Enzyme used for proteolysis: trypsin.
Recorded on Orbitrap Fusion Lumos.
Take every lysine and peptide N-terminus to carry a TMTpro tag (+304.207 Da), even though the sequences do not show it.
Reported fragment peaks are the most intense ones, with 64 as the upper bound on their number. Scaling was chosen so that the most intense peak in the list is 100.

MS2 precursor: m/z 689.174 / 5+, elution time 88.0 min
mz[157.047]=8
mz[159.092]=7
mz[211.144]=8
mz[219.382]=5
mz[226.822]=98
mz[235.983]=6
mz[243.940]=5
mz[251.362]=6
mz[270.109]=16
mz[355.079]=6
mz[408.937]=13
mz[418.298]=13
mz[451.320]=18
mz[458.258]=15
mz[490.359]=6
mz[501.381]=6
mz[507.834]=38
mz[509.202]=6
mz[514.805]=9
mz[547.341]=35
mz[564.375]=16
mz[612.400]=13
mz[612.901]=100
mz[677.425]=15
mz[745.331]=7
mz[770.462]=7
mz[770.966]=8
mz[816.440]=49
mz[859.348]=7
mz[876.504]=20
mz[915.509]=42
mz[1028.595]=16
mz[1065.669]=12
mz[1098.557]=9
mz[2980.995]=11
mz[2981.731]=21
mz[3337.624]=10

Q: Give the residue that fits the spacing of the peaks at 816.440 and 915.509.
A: gap=99.069; residue=valine (V); residue mass=99.068

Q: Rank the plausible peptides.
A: IEPGDVLVTDMTDPDWEPIMKK (confidence 0.99)

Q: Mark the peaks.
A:
- y1, 451.320
- y3(2+), 507.834
- y4(2+), 564.375
- y5(2+), 612.901
- y5(3+), 408.937
- y6(2+), 677.425
- y7(2+), 770.462
- y9(2+), 876.504
- b1, 418.298
- b2, 547.341
- b5, 816.440
- b6, 915.509
- b7, 1028.595
- internal PI, 211.144
- internal PGD, 270.109
- imm. W, 159.092
- y7(2+) 13C, 770.966

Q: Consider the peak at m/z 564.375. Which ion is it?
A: Assignment for m/z 564.375: y4(2+), i.e. the last 4 residues (IMKK), charge 2+.

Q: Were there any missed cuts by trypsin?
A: n = 1; after K21.

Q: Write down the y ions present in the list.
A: y1, y3, y4, y5, y6, y7 and y9.

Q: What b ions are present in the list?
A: b1, b2, b5, b6 and b7.